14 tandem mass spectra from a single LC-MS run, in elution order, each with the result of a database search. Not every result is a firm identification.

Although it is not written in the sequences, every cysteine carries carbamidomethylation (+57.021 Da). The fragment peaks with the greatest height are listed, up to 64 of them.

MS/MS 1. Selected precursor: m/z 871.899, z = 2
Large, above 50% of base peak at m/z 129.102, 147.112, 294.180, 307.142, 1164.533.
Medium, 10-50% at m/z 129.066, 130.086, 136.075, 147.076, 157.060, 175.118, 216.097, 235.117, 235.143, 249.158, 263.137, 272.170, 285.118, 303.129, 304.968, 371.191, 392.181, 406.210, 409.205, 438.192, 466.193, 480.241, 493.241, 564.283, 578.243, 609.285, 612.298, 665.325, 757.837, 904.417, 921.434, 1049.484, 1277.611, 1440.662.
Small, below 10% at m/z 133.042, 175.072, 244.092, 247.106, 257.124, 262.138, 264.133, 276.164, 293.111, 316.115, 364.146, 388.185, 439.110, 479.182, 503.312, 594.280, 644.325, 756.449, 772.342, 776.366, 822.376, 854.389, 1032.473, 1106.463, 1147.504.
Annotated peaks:
129.102  y1-H2O
130.086  y1-NH3
133.042  immonium C(cam)
136.075  immonium Y
147.076  a2
147.112  y1
157.060  b2-H2O
175.072  b2
216.097  int(SQ)
244.092  int(N(deam)Q)
257.124  int(QQ)
285.118  b3-H2O
303.129  b3
307.142  y2
388.185  y7-H2O^2
392.181  int(YLN(deam))
406.210  y3
466.193  b4
493.241  y4
564.283  y5
665.325  y6
776.366  y7-NH3
822.376  b7
904.417  y8-NH3
921.434  y8
1032.473  y9-NH3
1049.484  y9
1147.504  y10-NH3
1164.533  y10
1277.611  y11
1440.662  y12
Top candidate: SSQYLN(deam)QQQTASVCK
Estimated probability: 0.99

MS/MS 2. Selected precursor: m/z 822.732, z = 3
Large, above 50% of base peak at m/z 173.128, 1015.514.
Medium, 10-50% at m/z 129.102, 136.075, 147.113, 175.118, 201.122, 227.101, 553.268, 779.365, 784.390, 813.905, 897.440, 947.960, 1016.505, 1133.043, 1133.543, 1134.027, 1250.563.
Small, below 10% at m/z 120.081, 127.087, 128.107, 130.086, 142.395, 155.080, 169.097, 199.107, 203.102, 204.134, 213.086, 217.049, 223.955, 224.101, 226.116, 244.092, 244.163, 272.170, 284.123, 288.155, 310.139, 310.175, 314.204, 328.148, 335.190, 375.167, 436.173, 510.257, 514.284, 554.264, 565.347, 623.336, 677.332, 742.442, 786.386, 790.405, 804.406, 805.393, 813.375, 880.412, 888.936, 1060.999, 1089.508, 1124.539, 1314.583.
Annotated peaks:
127.087  int(GP-CO)
155.080  int(GP)
173.128  a2
175.118  y1
199.107  int(TP)
201.122  b2
213.086  int(DP)
226.116  int(PGA)
227.101  int(PE)
284.123  int(GPE)
288.155  b3
310.139  int(PET-H2O)
328.148  int(PET)
553.268  b6-H2O
784.390  y15^2
790.405  y7
880.412  b9-H2O
888.936  y17-NH3^2
897.440  y17^2
947.960  y18^2
1015.514  y10
1060.999  y20^2
1089.508  b22^2
1124.539  y22-NH3^2
1133.043  y22^2
1133.543  b11-H2O
Top candidate: TVSGPETPEPRPSDPGASSAEQLR at M+1
Estimated probability: 0.90

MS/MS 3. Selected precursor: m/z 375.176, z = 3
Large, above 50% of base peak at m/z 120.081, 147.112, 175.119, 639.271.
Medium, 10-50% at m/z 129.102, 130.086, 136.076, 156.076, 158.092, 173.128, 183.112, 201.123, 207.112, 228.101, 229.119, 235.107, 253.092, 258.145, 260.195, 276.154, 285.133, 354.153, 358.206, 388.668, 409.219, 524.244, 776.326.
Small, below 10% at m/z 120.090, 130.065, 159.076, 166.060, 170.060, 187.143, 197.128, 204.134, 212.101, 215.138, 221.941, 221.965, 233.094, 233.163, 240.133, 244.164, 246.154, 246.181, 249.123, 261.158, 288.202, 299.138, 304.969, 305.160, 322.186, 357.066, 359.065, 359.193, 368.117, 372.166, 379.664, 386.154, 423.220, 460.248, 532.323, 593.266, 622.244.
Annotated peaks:
120.081  immonium F
158.092  y1-NH3
173.128  a2
175.119  y1
183.112  b2-H2O
201.123  b2
207.112  int(SF-CO)
235.107  int(SF)
253.092  int(HN(deam))
285.133  int(FH)
305.160  y2-NH3
322.186  y2
354.153  int(SFH-H2O)
368.117  int(HN(deam)D)
372.166  int(SFH)
379.664  y6-H2O^2
388.668  y6^2
409.219  y3
524.244  y4
622.244  y5-NH3
639.271  y5
776.326  y6
Top candidate: LSFHN(deam)DSFR
Estimated probability: 0.99

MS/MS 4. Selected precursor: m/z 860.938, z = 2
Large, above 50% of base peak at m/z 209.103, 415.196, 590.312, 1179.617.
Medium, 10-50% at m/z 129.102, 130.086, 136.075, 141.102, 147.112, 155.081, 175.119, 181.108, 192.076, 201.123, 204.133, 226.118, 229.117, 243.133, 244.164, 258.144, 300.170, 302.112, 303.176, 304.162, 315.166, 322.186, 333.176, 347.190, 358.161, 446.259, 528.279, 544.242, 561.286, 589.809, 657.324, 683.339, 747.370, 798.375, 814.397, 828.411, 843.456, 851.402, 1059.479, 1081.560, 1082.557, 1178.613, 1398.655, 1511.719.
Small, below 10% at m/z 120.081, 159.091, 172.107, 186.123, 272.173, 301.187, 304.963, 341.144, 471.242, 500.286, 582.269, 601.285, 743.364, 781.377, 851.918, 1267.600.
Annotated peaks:
175.119  y1
201.123  a2
226.118  int(PGA)
229.117  b2
304.162  y2
415.196  y3-H2O
589.809  y12^2
590.312  y12^2 13C
601.285  y5
743.364  y7
814.397  y8
1081.560  y11
1082.557  y11 13C
1178.613  y12
1179.617  y12 13C
Top candidate: DLSPGAPPAVAAAAPEER at M+2
Estimated probability: 0.85
Runners-up: something unlisted (0.15)

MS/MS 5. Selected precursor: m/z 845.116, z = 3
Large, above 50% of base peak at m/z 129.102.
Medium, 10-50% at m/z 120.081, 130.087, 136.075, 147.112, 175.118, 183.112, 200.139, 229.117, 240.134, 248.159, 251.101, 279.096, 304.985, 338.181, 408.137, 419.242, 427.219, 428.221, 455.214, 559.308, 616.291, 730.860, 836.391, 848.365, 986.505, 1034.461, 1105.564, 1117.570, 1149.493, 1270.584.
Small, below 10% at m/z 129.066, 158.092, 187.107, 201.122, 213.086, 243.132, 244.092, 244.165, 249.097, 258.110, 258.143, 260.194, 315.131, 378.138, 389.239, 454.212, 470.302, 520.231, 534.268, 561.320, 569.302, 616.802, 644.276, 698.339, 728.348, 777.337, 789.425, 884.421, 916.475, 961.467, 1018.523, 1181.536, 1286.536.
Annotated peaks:
129.102  y1-H2O
130.087  y1-NH3
147.112  y1
248.159  y2
561.320  y5
789.425  y7
986.505  b17^2
1018.523  y9
1105.564  y10
Top candidate: KIQELQSEKETLSTQLDLAETK at M+1
Estimated probability: 0.90

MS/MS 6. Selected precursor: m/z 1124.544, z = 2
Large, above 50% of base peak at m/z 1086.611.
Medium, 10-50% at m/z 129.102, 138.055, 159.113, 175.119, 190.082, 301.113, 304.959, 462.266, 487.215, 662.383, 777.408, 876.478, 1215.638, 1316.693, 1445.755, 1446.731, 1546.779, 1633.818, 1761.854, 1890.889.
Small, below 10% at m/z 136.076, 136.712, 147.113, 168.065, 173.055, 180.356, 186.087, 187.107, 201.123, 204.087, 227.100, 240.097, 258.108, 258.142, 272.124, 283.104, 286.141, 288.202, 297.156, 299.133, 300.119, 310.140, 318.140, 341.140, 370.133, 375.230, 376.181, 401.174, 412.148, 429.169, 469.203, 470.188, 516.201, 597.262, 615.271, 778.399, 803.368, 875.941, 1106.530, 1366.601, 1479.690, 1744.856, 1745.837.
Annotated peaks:
159.113  a2
173.055  int(N(deam)G)
175.119  y1
186.087  int(GQ)
187.107  b2
201.123  int(TV)
227.100  int(EP)
272.124  int(VN(deam)G)
288.202  y2
301.113  int(N(deam)GQ)
341.140  b4-H2O
375.230  y3
401.174  int(GQQS)
429.169  int(N(deam)GQQ)
462.266  y4
469.203  b5-H2O
470.188  b5-NH3
487.215  b5
597.262  b6-H2O
615.271  b6
662.383  y6
777.408  y7
876.478  y8
1086.611  y10
1215.638  y11
1316.693  y12
1445.755  y13
1546.779  y14
1633.818  y15
1744.856  y16-NH3
1761.854  y16
Top candidate: SVN(deam)GQQSTETEPLVDTVSSIR
Estimated probability: 0.98

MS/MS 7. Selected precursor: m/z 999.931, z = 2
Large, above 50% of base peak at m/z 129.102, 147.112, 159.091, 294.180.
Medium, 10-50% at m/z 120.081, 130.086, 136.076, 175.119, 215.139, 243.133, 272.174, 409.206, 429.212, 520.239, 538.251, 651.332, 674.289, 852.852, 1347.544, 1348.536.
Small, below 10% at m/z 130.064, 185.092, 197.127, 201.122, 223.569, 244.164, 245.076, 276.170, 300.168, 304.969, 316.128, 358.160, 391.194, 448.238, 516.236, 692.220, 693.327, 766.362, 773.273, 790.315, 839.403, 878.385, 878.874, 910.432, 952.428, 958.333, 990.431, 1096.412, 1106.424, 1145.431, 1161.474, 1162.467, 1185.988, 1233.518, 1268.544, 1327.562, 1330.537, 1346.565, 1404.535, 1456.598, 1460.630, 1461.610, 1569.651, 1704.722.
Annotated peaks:
120.081  immonium F
129.102  y1-H2O
130.086  y1-NH3
147.112  y1
159.091  immonium W
215.139  a2
243.133  b2
245.076  int(ED)
272.174  int(WL-CO)
276.170  y2-H2O
294.180  y2
300.168  int(WL)
316.128  int(EW)
358.160  int(DIE)
391.194  y3-H2O
409.206  y3
429.212  b3
520.239  y4-H2O
538.251  y4
651.332  y5
766.362  y6
878.874  y14^2
952.428  y8
1145.431  b9-NH3
1162.467  b9
1233.518  b10
1330.537  b11-H2O
1348.536  b11
1461.610  b12
Top candidate: IEWLESHQDADIEDFK plus an aluminium ion in place of three protons (+23.958 Da), site not determined
Estimated probability: 0.90

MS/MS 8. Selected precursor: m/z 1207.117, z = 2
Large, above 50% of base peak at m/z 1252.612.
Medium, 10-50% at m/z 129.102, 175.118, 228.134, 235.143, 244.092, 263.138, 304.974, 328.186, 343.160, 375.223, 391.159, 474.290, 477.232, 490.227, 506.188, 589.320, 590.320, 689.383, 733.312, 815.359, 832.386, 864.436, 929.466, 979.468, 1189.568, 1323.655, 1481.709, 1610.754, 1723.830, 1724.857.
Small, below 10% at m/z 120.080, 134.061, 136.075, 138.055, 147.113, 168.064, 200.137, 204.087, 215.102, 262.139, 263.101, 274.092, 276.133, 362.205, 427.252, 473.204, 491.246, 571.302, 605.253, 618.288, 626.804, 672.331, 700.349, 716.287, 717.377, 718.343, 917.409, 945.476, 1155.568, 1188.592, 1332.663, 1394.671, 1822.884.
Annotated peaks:
136.075  immonium Y
175.118  y1
215.102  int(VD)
235.143  a2
263.138  b2
328.186  int(VDI)
362.205  b3
427.252  int(VVDI)
473.204  y4-NH3
477.232  b4
490.227  y4
590.320  b5
605.253  y5
618.288  y11-NH3^2
626.804  y11^2
689.383  b6
929.466  y8
1155.568  y10
1252.612  y11
1323.655  y12
1394.671  y13
1481.709  y14
1610.754  y15
1723.830  y16
1822.884  y17
Top candidate: YVVDIVIESAAPPEPVKDGEER at M+1
Estimated probability: 0.99

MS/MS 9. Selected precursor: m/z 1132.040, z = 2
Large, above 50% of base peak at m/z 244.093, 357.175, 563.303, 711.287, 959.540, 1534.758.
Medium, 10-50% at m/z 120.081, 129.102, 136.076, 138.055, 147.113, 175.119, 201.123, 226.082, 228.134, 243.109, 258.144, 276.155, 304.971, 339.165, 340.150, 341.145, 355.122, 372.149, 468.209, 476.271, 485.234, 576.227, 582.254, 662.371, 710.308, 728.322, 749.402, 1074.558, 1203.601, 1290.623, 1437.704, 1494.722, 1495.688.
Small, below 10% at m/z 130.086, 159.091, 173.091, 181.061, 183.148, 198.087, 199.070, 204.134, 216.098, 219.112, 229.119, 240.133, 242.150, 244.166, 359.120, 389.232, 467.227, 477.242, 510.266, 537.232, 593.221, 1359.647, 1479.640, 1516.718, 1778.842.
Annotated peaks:
120.081  immonium F
129.102  y1-H2O
130.086  y1-NH3
147.113  y1
201.123  int(LS)
216.098  a2
226.082  b2-H2O
229.119  int(DL)
242.150  int(LQ)
243.109  int(QN)
244.093  b2
258.144  y2-H2O
276.155  y2
339.165  b3-H2O
340.150  b3-NH3
341.145  int(NEP)
357.175  b3
372.149  int(QNE)
467.227  b4-H2O
468.209  b4-NH3
476.271  y4
485.234  b4
563.303  y5
576.227  int(PFSED)
582.254  b5-NH3
662.371  y6
710.308  b6-H2O
711.287  b6-NH3
728.322  b6
749.402  y7
959.540  y9
1074.558  y10
1203.601  y11
1437.704  y13
1534.758  y14
Top candidate: QDLQNEPFSEDPLSVSSLEK at M+1
Estimated probability: 0.99

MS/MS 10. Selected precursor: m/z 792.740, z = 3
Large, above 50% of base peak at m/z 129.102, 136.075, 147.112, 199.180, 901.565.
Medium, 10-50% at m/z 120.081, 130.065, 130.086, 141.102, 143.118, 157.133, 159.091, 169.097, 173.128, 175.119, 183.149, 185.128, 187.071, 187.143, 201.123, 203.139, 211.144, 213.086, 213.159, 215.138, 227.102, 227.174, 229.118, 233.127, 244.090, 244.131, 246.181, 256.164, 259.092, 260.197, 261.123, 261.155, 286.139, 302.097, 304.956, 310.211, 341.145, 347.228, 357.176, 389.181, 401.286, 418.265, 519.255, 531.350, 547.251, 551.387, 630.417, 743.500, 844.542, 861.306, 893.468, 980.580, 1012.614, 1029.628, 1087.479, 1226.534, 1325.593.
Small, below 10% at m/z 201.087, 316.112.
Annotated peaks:
129.102  y1-H2O
130.086  y1-NH3
136.075  immonium Y
147.112  y1
199.180  a2
201.123  y4-NH3^2
227.174  b2
244.131  int(GSV)
246.181  y2
286.139  int(IN(deam)G)
347.228  y3
389.181  int(PYQ)
418.265  y4
531.350  y5
547.251  int(PYQGT)
630.417  y6
743.500  y7
844.542  y8
901.565  y9
1029.628  y10
1087.479  b10
Top candidate: LIN(deam)GSVEEEDPYQGTIVLATVK
Estimated probability: 0.85
Runners-up: something unlisted (0.15)

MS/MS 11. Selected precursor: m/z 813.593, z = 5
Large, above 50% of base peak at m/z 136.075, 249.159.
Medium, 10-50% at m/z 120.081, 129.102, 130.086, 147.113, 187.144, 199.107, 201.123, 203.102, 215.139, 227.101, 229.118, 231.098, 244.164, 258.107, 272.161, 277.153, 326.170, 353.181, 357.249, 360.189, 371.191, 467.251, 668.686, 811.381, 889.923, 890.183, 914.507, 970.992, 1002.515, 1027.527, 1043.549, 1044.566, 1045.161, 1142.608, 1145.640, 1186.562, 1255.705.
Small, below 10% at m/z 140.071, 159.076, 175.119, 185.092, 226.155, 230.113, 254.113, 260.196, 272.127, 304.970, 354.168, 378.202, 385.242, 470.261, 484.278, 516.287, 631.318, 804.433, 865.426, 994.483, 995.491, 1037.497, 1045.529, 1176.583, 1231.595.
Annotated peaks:
120.081  immonium F
129.102  y1-H2O
130.086  y1-NH3
136.075  immonium Y
147.113  y1
226.155  y2-H2O
244.164  y2
249.159  a2
277.153  b2
326.170  int(PEV)
357.249  y3
360.189  b3-H2O
378.202  b3
668.686  y17^3
Top candidate: YITEPEVVFEEHEVNEDIRPMTAFESDKEIELPK at M+1
Estimated probability: 0.55
Runners-up: something unlisted (0.45)

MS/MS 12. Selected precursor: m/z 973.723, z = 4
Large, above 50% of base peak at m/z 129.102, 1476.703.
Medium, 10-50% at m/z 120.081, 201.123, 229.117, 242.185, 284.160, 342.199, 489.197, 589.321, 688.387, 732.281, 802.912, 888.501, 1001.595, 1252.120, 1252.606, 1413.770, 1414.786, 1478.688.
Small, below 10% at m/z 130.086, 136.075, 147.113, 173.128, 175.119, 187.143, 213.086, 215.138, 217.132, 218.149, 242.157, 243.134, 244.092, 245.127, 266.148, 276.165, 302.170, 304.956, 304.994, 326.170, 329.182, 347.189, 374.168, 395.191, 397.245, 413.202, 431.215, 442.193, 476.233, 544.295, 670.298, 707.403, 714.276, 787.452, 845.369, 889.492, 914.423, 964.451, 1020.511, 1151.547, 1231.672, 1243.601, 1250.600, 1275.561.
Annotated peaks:
120.081  immonium F
129.102  y1-H2O
130.086  y1-NH3
147.113  y1
173.128  a2
201.123  b2
218.149  y2
284.160  b3-H2O
302.170  b3
326.170  int(DLP)
329.182  y3-H2O
342.199  int(VLE)
347.189  y3
374.168  int(EPF)
397.245  b4-H2O
431.215  int(STLE)
442.193  int(PTNE)
476.233  y4
489.197  int(PFED)
544.295  b5
589.321  y5
670.298  int(PTNELD)
688.387  y6
732.281  int(PFEDQD)
787.452  y7
888.501  y8
1001.595  y9
1231.672  y11
1243.601  y22-NH3^2
1252.120  y22^2
1275.561  b11
1478.688  y26-H2O^2
Top candidate: LSTLEPFEDQDLPTNELDESEKEETITVVLEEAK at M+1
Estimated probability: 0.85
Runners-up: something unlisted (0.15)

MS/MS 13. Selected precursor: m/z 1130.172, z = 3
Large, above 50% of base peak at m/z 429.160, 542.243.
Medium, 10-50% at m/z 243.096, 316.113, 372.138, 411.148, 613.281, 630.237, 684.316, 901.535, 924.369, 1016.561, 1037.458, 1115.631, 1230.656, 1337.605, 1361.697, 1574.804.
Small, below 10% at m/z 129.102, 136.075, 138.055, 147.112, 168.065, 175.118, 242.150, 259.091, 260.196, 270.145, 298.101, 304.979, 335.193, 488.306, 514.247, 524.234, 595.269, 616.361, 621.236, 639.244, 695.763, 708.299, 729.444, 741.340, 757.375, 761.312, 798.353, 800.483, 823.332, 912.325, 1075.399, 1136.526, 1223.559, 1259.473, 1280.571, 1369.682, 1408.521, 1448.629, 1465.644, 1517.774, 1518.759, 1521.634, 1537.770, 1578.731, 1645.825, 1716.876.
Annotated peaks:
129.102  y1-H2O
136.075  immonium Y
147.112  y1
335.193  y3
630.237  b11-H2O^2
639.244  b11^2
695.763  b12-H2O^2
708.299  y6
761.312  b13^2
823.332  y7
912.325  b8
924.369  y8
1037.458  y9
1075.399  b9
1136.526  y10
1223.559  y11
1259.473  b11-H2O
1280.571  y12
1337.605  y13
1408.521  b12
1448.629  y14-NH3
1465.644  y14
1521.634  b13
1578.731  y15
Top candidate: EQDHASDEYTTMLSSILQGGSVITDEDETSK at M+2
Estimated probability: 0.99

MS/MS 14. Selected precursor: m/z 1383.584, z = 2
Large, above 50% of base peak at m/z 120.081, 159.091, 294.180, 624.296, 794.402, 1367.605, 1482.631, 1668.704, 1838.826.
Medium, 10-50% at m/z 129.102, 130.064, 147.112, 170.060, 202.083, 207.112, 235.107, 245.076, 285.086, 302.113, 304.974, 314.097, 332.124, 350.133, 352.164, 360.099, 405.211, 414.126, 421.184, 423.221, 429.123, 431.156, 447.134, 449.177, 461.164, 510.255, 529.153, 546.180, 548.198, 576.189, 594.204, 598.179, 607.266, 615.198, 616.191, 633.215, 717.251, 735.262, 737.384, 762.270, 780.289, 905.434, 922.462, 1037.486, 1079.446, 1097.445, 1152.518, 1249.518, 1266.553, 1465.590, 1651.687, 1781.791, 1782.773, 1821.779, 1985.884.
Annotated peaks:
120.081  immonium F
129.102  y1-H2O
147.112  y1
159.091  immonium W
202.083  int(NS)
207.112  int(SF-CO)
235.107  int(SF)
245.076  int(DE)
294.180  y2
302.113  b2
332.124  int(DSF-H2O)
350.133  int(DSF)
352.164  int(FFG)
405.211  y3-H2O
423.221  y3
431.156  b3
447.134  int(DEDS)
510.255  y4
546.180  b4
607.266  y5-NH3
615.198  b5-H2O
624.296  y5
633.215  b5
737.384  y6
762.270  b6-H2O
780.289  b6
794.402  y7
905.434  y8-NH3
922.462  y8
1037.486  y9
1079.446  b9-H2O
1097.445  b9
1152.518  y10
1249.518  y11-NH3
1266.553  y11
1367.605  y12
1465.590  y13-NH3
1482.631  y13
1651.687  y14-NH3
1668.704  y14
1781.791  y15
1821.779  y16-NH3
1838.826  y16
1985.884  y17
Top candidate: WDEDSFFGLWDTNDDQGLNSEFK at M+1
Estimated probability: 0.99

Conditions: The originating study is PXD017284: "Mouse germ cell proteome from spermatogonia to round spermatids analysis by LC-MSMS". Organism(s): Mus musculus. Conditions of this sample: material: male germ cells; fraction: fraction 1. Digestion protease: trypsin. Instrument and fragmentation method: Q Exactive HF, HCD.